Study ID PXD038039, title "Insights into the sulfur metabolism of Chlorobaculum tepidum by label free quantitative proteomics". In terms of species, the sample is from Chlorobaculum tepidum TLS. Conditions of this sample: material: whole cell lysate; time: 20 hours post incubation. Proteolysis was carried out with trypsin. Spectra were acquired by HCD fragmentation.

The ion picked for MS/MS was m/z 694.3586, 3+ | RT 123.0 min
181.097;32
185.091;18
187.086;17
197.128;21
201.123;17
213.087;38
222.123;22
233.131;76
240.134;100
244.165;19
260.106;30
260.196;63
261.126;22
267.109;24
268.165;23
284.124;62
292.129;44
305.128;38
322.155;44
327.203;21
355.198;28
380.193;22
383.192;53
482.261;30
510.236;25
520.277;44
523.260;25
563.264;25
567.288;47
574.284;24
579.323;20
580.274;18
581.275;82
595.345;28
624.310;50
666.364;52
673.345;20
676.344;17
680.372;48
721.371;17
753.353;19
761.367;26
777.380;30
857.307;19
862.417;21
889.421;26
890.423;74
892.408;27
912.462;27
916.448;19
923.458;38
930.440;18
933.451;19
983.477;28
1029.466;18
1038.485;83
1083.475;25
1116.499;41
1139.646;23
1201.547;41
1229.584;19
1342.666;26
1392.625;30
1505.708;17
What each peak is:
260.196 → y2 +IK
777.380 → y7
892.408 → y8 +N[Deamidated]
1029.466 → y9 +H
1116.499 → y10 +S
1229.584 → y11 +I
1342.666 → y12 +L
721.371 → y13(2+) +V
912.462 → y17(2+)
355.198 → b3 +EKP
380.193 → y7-18(2+)
240.134 → b2-18
327.203 → a3
284.124 → int. PDA
383.192 → int. PDAV
482.261 → int. PDAVV
595.345 → int. PDAVVL
Candidate sequences: {"EKPDAVVLISHN[Deamidated]GMDVDIK": "98%"}
Mods: deamidation on N12 | Molecular formula: C90H149N23O31S | Error: +1.4 ppm | Intensity explained: 29% | Bond coverage: 10 of 18 | Protein match: Sulfur oxidation protein SoxB (soxB, Q8KDM5) | Location: 310-328 | Protein's organism: Chlorobaculum tepidum | Order taken from the database: E1-K2, D4-V6, G13-D17, I18-K19